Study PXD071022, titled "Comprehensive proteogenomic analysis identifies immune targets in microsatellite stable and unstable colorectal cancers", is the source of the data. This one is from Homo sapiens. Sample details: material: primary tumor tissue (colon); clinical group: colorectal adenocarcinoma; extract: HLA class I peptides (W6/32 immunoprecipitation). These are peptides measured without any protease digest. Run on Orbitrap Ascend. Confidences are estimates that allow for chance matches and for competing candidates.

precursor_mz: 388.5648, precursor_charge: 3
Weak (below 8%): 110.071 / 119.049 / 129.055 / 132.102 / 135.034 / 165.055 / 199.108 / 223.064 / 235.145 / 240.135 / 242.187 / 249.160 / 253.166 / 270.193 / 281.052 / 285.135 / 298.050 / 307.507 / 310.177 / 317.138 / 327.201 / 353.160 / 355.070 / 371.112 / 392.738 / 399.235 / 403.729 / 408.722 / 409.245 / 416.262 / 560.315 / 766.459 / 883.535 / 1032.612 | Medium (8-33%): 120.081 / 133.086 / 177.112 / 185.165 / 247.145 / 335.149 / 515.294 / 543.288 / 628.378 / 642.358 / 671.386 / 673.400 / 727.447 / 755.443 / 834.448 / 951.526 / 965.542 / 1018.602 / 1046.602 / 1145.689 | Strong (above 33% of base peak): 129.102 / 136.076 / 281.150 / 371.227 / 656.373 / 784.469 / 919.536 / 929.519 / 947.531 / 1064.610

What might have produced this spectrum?
1. VLRESGLKYV, 99%

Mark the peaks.
136.08 = imm(Y) | 185.17 = a2 | 281.15 = y2 | 399.24 = int(LRE) | 409.25 = y3 | 515.29 = b9-NH3++ | 642.36 = b6 | 727.45 = a7 | 755.44 = b7 | 883.54 = b8 | 951.53 = y8 | 1018.60 = a9 | 1046.60 = b9 | 1064.61 = y9

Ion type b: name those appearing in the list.
b6, b7, b8 and b9.